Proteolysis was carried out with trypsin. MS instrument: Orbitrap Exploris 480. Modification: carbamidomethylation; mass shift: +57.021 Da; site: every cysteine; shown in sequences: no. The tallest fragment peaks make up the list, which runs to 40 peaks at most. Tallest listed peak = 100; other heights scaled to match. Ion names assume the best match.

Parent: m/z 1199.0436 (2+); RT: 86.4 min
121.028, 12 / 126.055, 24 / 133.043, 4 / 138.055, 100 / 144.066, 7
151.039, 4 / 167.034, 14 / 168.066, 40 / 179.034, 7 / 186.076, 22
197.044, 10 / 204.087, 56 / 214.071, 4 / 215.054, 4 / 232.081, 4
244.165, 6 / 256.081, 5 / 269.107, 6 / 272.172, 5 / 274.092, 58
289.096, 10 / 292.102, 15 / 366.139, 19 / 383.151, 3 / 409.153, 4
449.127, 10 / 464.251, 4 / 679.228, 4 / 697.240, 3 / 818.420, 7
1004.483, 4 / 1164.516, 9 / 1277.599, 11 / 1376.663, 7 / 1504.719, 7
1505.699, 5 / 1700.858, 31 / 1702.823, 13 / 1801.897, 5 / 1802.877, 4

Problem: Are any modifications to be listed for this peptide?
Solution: No, nothing to report.

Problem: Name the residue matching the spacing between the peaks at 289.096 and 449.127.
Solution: gap=160.031; residue=cysteine (C) with carbamidomethylation; residue mass=160.031

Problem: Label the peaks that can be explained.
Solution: y2 +PR (272.172) | y8 (818.420) | y10 +AD (1004.483) | y11 +C (1164.516) | y12 +L (1277.599) | y13 +V (1376.663) | y14 +Q (1504.719) | y16 +PV (1700.858) | y17 +T (1801.897) | b2 +CQ (289.096) | b3 +C (449.127) | b5 +FT (697.240) | b5-18 (679.228) | a1 (133.043) | int CFT (409.153)

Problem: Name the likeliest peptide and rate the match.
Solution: CQCFTPVQVLCADAGMSSLPR
Probability correct: 0.99
Alternative assignments: none close